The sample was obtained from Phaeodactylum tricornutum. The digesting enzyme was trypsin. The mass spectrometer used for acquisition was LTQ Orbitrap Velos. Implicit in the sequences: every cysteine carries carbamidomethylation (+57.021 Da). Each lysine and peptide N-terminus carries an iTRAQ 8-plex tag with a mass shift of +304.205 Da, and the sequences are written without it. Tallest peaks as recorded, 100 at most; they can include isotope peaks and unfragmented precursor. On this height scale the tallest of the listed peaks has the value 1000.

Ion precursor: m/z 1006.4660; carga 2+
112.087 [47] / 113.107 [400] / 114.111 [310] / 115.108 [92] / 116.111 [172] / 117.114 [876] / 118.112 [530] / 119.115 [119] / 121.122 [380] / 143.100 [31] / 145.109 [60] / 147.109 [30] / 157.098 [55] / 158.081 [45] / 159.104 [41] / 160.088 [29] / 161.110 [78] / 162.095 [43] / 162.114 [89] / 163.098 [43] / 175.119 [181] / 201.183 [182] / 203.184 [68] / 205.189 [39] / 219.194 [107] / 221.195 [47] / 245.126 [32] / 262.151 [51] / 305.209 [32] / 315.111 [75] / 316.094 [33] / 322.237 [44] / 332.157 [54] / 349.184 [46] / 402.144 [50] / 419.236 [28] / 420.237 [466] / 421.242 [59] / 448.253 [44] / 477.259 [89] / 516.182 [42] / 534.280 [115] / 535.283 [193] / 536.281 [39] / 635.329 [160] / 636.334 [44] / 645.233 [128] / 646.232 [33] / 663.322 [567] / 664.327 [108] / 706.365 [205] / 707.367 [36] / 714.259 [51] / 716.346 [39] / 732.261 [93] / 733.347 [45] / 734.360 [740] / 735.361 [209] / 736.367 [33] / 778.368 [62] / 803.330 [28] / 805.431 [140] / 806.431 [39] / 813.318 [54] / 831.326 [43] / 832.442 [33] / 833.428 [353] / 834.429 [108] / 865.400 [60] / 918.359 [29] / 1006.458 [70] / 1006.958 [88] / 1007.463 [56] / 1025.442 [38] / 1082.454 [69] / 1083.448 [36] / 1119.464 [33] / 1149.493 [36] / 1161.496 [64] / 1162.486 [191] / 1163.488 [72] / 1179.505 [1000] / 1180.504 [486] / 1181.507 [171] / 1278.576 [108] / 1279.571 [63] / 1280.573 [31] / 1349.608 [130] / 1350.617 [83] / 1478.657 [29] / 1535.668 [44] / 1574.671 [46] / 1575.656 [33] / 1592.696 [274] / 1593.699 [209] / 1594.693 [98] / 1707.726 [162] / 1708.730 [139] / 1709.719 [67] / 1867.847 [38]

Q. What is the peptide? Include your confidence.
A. {"DGGEAVPGCSGGESVSSR": "99%"}

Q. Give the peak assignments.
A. 112.087 is imm. R-NH3, 113.107 is reporter, 114.111 is reporter, 115.108 is reporter, 116.111 is reporter, 117.114 is reporter, 118.112 is reporter, 119.115 is reporter, 121.122 is reporter, 175.119 is y1, 245.126 is y2-NH3, 262.151 is y2, 315.111 is int(PGC), 332.157 is y3-NH3, 349.184 is y3, 402.144 is int(PGCS), 420.237 is b1, 421.242 is b1 isotope, 448.253 is y4, 477.259 is b2, 534.280 is b3, 535.283 is y5, 635.329 is a4, 636.334 is a4 isotope, 663.322 is b4, 664.327 is b4 isotope, 706.365 is a5, 707.367 is a5 isotope, 716.346 is b5-H2O, 734.360 is b5, 735.361 is b5 isotope, 736.367 is b5 2nd isotope, 778.368 is y8, 805.431 is a6, 806.431 is a6 isotope, 833.428 is b6, 834.429 is b6 isotope, 865.400 is y9, 1025.442 is y10, 1082.454 is y11, 1083.448 is y11 isotope, 1161.496 is y12-H2O, 1162.486 is y12-NH3, 1163.488 is y12-NH3 isotope, 1179.505 is y12, 1180.504 is y12 isotope, 1181.507 is y12 2nd isotope, 1278.576 is y13, 1279.571 is y13 isotope, 1280.573 is y13 2nd isotope, 1349.608 is y14, 1350.617 is y14 isotope, 1478.657 is y15, 1535.668 is y16, 1574.671 is y17-H2O, 1592.696 is y17, 1593.699 is y17 isotope, 1594.693 is y17 2nd isotope

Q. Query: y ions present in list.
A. y1, y2, y3, y4, y5, y8, y9, y10, y11, y12, y13, y14, y15, y16 and y17.

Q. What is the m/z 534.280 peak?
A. It is b3 at m/z 534.280: the first 3 residues (DGG), charge 1+.

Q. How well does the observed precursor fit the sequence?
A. Theoretical m/z 1006.4683; mass error -2.2 ppm.